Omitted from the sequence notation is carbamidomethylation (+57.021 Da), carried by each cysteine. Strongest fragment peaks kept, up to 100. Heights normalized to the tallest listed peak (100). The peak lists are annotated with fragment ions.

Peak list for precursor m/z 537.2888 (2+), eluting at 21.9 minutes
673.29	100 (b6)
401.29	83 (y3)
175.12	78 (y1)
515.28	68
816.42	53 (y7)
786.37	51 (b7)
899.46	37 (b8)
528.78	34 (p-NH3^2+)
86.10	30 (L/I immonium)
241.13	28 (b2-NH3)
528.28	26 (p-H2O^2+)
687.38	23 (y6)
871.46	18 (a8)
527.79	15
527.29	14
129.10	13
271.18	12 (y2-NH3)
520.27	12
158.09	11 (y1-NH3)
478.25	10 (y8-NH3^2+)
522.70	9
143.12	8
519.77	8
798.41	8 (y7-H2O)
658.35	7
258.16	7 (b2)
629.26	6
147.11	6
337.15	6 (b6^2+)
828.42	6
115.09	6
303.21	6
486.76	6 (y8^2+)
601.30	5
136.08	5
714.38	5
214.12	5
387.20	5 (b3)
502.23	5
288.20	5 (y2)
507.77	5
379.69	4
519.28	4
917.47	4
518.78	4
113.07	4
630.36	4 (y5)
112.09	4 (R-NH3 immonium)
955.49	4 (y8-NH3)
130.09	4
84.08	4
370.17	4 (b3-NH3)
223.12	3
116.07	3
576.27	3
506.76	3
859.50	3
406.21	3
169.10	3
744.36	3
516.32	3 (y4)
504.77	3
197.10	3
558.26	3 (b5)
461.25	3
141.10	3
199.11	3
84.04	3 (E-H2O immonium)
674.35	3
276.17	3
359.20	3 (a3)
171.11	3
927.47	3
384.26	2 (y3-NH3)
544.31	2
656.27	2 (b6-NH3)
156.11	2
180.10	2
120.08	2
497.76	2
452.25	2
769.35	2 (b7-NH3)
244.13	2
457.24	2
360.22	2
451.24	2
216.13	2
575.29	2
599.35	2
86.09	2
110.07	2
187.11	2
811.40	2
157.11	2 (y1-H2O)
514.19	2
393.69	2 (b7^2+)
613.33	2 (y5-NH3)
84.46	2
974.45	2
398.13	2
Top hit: TREGNDLIR
P(correct): 0.99
Also possible: none close
Modifications: none
Formula: C43H76N16O16
Share of listed intensity explained: 66%
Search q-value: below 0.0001
From protein: ATP synthase subunit beta (atpD, A0A0H5B424)
Location: 193-201
Residues the ladder does not order: none
Probable second peptide in the scan: LRSEIDNVK (2+), giving 147.11 y1, 360.22 y3, 599.35 b5, 714.38 b6, 828.42 b7

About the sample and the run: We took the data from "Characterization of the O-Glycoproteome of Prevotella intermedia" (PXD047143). The sample was sourced from Prevotella intermedia ATCC 25611 = DSM 20706. Experimental condition: strain: ATCC 25611. Digested with trypsin. Spectrometer: Orbitrap Fusion Lumos.